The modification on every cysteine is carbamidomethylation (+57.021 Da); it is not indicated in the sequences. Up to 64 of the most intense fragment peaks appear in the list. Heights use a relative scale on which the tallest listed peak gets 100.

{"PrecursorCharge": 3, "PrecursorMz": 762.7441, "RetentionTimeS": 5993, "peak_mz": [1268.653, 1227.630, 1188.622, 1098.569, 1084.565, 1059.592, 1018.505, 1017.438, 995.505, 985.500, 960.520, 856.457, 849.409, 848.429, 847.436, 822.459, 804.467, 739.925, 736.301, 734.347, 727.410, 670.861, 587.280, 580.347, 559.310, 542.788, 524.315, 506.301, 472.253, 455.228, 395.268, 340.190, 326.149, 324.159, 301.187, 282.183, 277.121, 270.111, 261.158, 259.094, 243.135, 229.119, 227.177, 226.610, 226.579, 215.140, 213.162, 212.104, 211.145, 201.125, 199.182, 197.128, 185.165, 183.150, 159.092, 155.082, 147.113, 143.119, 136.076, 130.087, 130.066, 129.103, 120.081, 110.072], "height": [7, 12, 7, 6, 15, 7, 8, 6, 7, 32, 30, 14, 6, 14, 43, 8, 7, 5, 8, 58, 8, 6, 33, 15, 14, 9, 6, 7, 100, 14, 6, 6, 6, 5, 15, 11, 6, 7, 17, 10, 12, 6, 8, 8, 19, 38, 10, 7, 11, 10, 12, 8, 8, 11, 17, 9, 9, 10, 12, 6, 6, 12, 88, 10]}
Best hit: ELPLALNAFEEVLLFDPNNK
Assignment confidence: firm
Mods: none
Matched intensity: 70%
Cleavages seen: 13 of 19
Identified fragments: imm F 120.081 | y(1)-H2O 129.103 | y(1)-NH3 130.087 | y(1) 147.113 | LP-CO internal 183.150 | VL-CO internal 185.165 | LL-CO internal 199.182 | EV-CO internal 201.125 | LP internal 211.145 | PN internal 212.104 | VL internal 213.162 | a(2) 215.140 | LL internal 227.177 | EV internal 229.119 | b(2) 243.135 | EE internal 259.094 | y(2) 261.158 | FE internal 277.121 | PLA internal 282.183 | PNN internal 326.149 | b(3) 340.190 | LPLA internal 395.268 | y(4)-NH3 455.228 | y(4) 472.253 | b(5)-H2O 506.301 | b(5) 524.315 | PLALNA internal 580.347 | y(5) 587.280 | y(6) 734.347 | b(8)-H2O 804.467 | b(8) 822.459 | y(7) 847.436 | y(8) 960.520 | y(9) 1059.592 | b(10) 1098.569 | y(10) 1188.622 | b(11) 1227.630

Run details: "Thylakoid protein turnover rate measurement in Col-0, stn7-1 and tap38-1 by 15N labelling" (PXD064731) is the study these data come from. Sampled organism(s): Arabidopsis thaliana. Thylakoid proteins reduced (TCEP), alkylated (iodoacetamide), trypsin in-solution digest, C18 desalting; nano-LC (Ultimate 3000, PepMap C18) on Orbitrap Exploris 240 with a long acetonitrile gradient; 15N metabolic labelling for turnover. Protein digestion was performed with trypsin. Fragmentation: HCD; instrument: Orbitrap Exploris 240.